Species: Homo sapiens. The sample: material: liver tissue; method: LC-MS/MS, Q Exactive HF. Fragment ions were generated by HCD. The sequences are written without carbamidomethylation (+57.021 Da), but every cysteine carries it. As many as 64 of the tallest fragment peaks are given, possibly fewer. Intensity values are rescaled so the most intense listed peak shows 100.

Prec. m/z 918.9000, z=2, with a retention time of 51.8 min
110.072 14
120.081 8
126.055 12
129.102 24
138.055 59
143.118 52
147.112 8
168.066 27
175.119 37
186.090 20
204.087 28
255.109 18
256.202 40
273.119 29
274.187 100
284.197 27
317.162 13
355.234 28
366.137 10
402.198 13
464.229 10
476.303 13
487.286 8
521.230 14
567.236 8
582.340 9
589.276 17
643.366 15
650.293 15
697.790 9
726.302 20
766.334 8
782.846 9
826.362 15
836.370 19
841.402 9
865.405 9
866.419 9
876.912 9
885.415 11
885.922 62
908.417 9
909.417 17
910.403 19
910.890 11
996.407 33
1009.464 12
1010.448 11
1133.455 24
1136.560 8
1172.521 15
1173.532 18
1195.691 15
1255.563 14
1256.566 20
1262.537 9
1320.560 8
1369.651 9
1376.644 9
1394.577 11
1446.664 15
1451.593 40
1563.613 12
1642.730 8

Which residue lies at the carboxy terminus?
R = arginine.

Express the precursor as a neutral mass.
1835.785 Da, the result of (m/z minus 1.00728) times 2.

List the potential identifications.
ANSLGGGFHCWTCDVR
Probability correct: 99%

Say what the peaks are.
110.072: Imm-H | 120.081: Imm-F | 175.119: y1+ | 186.090: b2+ | 255.109: b3-H2O+ | 273.119: b3+ | 274.187: y2+ | 567.236: y8++ | 650.293: y5+ | 697.790: y11++ | 726.302: y12++ | 782.846: y13++ | 826.362: y14++ | 836.370: y6+ | 841.402: b9+ | 996.407: y7+ | 1133.455: y8+ | 1394.577: y11+ | 1451.593: y12+ | 1563.613: b14+

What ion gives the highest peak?
Ion: y2+. m/z: 274.187. Corresponds to the last 2 residues (VR), charge 1+.

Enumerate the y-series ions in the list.
y1, y2, y5, y6, y7, y8, y11, y12, y13 and y14.